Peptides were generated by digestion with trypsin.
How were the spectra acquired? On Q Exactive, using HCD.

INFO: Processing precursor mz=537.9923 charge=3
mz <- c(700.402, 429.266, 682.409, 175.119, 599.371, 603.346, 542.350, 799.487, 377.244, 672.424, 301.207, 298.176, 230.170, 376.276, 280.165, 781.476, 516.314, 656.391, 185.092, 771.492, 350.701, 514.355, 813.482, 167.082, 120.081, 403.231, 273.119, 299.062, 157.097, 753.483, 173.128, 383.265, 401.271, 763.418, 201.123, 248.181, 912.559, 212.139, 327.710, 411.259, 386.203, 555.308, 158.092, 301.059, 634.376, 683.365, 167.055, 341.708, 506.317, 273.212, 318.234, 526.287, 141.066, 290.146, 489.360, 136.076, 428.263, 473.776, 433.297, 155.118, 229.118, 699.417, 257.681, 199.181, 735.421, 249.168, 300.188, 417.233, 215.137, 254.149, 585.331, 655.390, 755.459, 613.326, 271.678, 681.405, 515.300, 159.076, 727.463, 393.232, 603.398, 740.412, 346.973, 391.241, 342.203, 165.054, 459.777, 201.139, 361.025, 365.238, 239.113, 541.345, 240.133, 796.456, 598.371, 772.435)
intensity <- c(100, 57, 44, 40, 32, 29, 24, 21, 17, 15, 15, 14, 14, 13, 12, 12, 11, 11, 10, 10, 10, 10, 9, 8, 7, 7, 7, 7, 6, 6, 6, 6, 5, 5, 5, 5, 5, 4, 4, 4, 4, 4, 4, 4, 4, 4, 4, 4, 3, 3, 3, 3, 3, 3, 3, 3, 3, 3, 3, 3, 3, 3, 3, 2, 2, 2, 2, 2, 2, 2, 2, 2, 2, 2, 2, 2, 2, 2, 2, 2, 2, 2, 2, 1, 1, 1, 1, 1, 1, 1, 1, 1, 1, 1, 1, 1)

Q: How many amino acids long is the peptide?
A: Length: 13 residues.

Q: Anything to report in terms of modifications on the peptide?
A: Yes, this peptide carries a TMT 6/10/11-plex tag on the N-terminus.

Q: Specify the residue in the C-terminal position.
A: Arginine [R].

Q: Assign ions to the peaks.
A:
175.119 y(1)
290.146 y(2)
403.231 y(3)
516.314 y(4)
603.346 y(5)
700.402 y(6)
350.701 y(6)++
813.482 y(7)
656.391 y(12)++
301.207 b(1)
429.266 b(2)
542.350 b(3)
599.371 b(4)
799.487 b(6)
158.092 y(1)-NH3
273.119 y(2)-NH3
386.203 y(3)-NH3
585.331 y(5)-H2O
683.365 y(6)-NH3
796.456 y(7)-NH3
411.259 b(2)-H2O
682.409 b(5)-H2O
781.476 b(6)-H2O
273.212 a(1)
401.271 a(2)
514.355 a(3)
771.492 a(6)
141.066 int. GT-H2O
157.097 int. PS-CO
159.076 int. GT
167.082 int. PS-H2O
173.128 int. TV-CO
185.092 int. PS
201.123 int. TV
229.118 int. ID
280.165 int. LPS-H2O
298.176 int. LPS
342.203 int. LID
526.287 int. PSLID
230.170 whole tag

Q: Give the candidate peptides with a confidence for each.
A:
- [TMT6plex]-AQIGTVLPSLIDR (confidence 99%)

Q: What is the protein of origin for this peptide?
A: CLIP-associating protein 1 (CLASP1, Q7Z460), residues 87 to 99.